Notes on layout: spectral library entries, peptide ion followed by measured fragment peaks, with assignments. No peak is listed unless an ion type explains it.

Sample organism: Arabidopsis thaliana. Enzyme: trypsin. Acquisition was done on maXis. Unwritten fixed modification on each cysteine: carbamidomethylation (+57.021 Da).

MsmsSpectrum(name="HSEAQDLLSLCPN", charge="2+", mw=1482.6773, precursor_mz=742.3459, ions={1254.5789: (99, "b11+"), 1237.5626: (19, "b11-NH3+"), 1094.5492: (56, "b10+"), 1076.5312: (62, "b10-H2O+"), 981.4628: (40, "b9+"), 963.4509: (51, "b9-H2O+"), 894.4321: (76, "b8+"), 876.4210: (17, "b8-H2O+"), 781.3503: (90, "b7+"), 668.2619: (42, "b6+"), 590.2601: (15, "y5+"), 553.2364: (18, "b5+"), 482.2291: (17, "b9-H2O++"), 391.1788: (20, "b7++"), 390.1442: (72, "y3+"), 361.1523: (16, "internal SLC"), 230.1136: (100, "y2+")})
Reliability: 0.99

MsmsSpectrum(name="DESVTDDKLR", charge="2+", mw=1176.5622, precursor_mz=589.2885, ions={933.4982: (69, "y8+"), 916.4705: (7, "y8-NH3+"), 846.4642: (36, "y7+"), 747.3992: (100, "y6+"), 646.3484: (32, "y5+"), 531.3224: (25, "y4+"), 523.2608: (8, "y9-NH3++"), 514.2987: (10, "y4-NH3+"), 423.7357: (6, "y7++"), 416.2987: (30, "y3+"), 403.1786: (6, "internal SVTD"), 374.2032: (13, "y6++"), 332.1093: (41, "b3+"), 314.0986: (45, "b3-H2O+"), 245.0758: (25, "b2+"), 217.0799: (27, "a2+")})
Reliability: 0.99

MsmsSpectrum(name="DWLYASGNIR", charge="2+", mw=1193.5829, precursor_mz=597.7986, ions={893.4805: (44, "y8+"), 780.3986: (100, "y7+"), 617.3345: (62, "y6+"), 600.3110: (7, "y6-NH3+"), 546.2968: (31, "y5+"), 459.2657: (10, "y4+"), 415.1980: (10, "b3+"), 387.1994: (6, "a3+"), 372.1884: (5, "internal SGNI"), 302.1125: (43, "b2+"), 284.1015: (11, "b2-H2O+"), 274.1187: (46, "a2+")})
Reliability: 0.99